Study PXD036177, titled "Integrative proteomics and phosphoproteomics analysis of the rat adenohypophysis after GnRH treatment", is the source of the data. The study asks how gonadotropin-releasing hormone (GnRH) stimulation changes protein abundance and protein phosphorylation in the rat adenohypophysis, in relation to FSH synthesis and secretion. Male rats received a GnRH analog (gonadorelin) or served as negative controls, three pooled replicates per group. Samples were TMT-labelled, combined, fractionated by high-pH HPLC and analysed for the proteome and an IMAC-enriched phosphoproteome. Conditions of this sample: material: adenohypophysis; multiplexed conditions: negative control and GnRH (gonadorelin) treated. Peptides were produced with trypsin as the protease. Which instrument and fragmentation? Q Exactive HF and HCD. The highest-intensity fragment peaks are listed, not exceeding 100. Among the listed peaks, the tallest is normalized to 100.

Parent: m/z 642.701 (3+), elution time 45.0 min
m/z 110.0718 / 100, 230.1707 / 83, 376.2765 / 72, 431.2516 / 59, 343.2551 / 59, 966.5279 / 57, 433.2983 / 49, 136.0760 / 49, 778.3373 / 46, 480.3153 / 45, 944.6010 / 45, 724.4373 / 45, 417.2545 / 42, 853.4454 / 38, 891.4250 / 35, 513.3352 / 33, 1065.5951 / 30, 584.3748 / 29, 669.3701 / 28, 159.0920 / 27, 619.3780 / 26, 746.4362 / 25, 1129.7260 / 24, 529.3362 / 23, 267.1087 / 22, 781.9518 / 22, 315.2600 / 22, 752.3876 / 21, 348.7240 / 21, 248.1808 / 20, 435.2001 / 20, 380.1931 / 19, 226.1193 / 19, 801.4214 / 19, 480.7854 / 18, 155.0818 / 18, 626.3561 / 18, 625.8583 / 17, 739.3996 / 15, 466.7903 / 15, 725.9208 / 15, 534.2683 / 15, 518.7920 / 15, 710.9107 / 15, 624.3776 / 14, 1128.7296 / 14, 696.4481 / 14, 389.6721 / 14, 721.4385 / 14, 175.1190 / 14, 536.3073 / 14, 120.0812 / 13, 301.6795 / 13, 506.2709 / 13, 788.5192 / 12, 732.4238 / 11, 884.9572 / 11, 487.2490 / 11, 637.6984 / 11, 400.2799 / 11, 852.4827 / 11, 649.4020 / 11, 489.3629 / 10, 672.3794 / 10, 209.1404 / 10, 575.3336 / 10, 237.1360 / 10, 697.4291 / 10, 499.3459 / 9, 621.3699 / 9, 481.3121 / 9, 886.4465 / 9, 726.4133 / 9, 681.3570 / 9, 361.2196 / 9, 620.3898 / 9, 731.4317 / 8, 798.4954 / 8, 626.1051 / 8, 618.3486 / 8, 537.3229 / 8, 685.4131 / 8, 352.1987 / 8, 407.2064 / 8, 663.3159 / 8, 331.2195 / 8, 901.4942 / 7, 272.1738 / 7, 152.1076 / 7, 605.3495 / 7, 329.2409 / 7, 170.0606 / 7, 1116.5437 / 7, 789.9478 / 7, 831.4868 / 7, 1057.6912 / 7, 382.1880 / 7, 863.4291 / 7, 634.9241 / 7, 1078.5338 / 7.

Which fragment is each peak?
110.0718 immonium H | 120.0812 immonium F | 136.0760 immonium Y | 175.1190 y1 | 230.1707 whole tag | 315.2600 a1 | 343.2551 b1 | 382.1880 internal HPF | 431.2516 b5 2+ | 480.3153 b2 | 480.7854 b6 2+ | 537.3229 b7 2+ | 681.3570 y5 | 724.4373 b4 | 752.3876 y6 | 853.4454 y7 | 966.5279 y8 | 1065.5951 y9

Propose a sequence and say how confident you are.
[TMT6plex]-IHPFHVLTALETYR
Estimated confidence: secure, 99%

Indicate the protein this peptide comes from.
Ro60, Y RNA binding protein (Ro60, A0ABK0LK12), residues 340 to 353.